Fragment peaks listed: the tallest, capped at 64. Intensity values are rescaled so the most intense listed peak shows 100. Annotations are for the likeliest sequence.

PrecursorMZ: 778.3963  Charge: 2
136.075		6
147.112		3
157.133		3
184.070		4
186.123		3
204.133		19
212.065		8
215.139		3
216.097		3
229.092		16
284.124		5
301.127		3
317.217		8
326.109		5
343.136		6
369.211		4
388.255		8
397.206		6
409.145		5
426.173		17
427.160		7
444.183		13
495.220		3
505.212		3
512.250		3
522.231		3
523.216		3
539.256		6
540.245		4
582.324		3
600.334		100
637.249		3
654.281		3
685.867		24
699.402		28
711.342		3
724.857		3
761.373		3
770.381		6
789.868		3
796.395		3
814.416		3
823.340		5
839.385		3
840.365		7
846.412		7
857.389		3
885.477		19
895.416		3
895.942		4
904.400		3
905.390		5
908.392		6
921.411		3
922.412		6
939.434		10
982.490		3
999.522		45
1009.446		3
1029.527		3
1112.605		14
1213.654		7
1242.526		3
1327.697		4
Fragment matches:
147.112,y1
204.133,y2
317.217,y3
388.255,y4
600.334,y6
699.402,y7
885.477,y8
999.522,y9
1112.605,y10
1213.654,y11
1327.697,y12
229.092,b2
343.136,b3
444.183,b4
857.389,b7
186.123,y2-H2O
582.324,y6-H2O
982.490,y9-NH3
212.065,b2-NH3
326.109,b3-NH3
426.173,b4-H2O
427.160,b4-NH3
539.256,b5-H2O
540.245,b5-NH3
654.281,b6-NH3
839.385,b7-H2O
840.365,b7-NH3
939.434,b8-NH3
215.139,internal TI
216.097,internal NT
284.124,internal PDA
301.127,internal NW
397.206,internal PDAI
Ranking:
* NNNTINWVPDAIGK (99%)
Calculated monoisotopic mass: 1554.7791 Da
Protein match: Isoleucine--tRNA ligase (ileS, A0ABV1DBI2)
Location: 422-435
Neutral mass: 1554.778 Da
Order not shown by the fragments: P9-D10

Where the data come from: Sample details: material: cell lysate; treatment: vehicle (DMSO); time: 4 h. The digest was prepared with trypsin. The measurements were made on Orbitrap Fusion.